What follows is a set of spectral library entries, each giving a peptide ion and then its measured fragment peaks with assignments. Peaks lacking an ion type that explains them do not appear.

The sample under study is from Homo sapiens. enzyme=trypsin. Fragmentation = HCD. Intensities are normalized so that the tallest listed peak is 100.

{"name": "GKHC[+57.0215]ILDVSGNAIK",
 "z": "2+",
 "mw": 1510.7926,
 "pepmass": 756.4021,
 "mz_array": [110.07, 129.10, 130.09, 147.11, 168.11, 186.12, 243.11, 246.13, 259.10, 260.20, 274.12, 295.19, 298.10, 305.17, 323.18, 330.14, 331.23, 411.18, 445.28, 483.21, 502.23, 502.30, 524.26, 589.33, 591.29, 596.30, 626.81, 663.84, 688.40, 709.38, 803.43, 824.41, 916.51, 923.47, 1010.51, 1029.59, 1172.61, 1181.58, 1189.63, 1252.61, 1326.69],
 "intensity_array": [84, 78, 45, 78, 16, 37, 13, 19, 21, 55, 16, 18, 94, 91, 38, 36, 28, 28, 18, 48, 23, 34, 18, 57, 38, 49, 28, 66, 53, 34, 47, 26, 100, 30, 12, 73, 14, 22, 95, 32, 16],
 "ion": ["immonium H", "y1-H2O", "y1-NH3", "y1", "b2-H2O", "b2", "int. GNA", "int. C[+57.0215]I-CO", "int. SGN", "y2", "int. C[+57.0215]I", "a3", "int. HC[+57.0215]", "b3-H2O", "b3", "int. SGNA", "y3", "int. HC[+57.0215]I", "y4", "b4", "int. C[+57.0215]ILD", "y5", "int. HC[+57.0215]IL", "y6", "b11^2+", "b5", "b12^2+", "y12^2+", "y7", "b6", "y8", "b7", "y9", "b8", "b9", "y10", "y11-NH3", "b11", "y11", "b12", "y12"]}
Confidence in the match: 0.99